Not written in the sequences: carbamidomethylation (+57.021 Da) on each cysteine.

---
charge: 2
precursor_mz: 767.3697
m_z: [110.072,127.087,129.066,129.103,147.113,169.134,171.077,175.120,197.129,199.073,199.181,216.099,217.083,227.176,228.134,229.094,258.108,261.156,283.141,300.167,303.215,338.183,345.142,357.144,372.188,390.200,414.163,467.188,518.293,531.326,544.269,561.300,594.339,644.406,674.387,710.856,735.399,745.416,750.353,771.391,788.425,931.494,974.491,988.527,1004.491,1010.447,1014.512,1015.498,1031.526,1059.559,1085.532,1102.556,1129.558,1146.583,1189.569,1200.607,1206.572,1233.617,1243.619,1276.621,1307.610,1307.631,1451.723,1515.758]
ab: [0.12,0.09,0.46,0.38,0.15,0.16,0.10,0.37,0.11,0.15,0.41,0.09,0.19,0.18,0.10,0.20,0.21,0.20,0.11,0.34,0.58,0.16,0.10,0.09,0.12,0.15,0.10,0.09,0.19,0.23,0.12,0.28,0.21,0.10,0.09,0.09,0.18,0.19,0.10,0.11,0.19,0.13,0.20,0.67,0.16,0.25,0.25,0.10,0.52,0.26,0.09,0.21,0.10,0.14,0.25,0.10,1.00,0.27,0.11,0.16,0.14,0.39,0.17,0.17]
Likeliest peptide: GAESSAGWNIK(carb)ENK
Confidence: 0.90
Mods: carbamylation on K11
Share of listed intensity explained: 31%
Backbone bonds with an ion: 12 of 13
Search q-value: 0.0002
Explained peaks: 129.066: b2, 129.103: y1-H2O, 147.113: y1, 216.099: internal SAG, 258.108: b3, 261.156: y2, 345.142: b4, 372.188: y3-H2O, 390.200: y3, 414.163: b5-H2O, 544.269: y4-NH3, 561.300: y4, 674.387: y5, 771.391: y6-NH3, 788.425: y6, 974.491: y7, 1014.512: y8-NH3, 1031.526: y8, 1085.532: y9-NH3, 1102.556: y9, 1276.621: y11

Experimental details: The sample was taken from Enterobacter cloacae. Experimental condition: strain: ATCC 23355; material: cell lysate; extract: streptavidin enrichment of click-labelled proteins. Digestion: trypsin. Instrument: Q Exactive Plus. These are deconvoluted peaks, so an ion of higher charge, the precursor included, can appear at its 1+ m/z.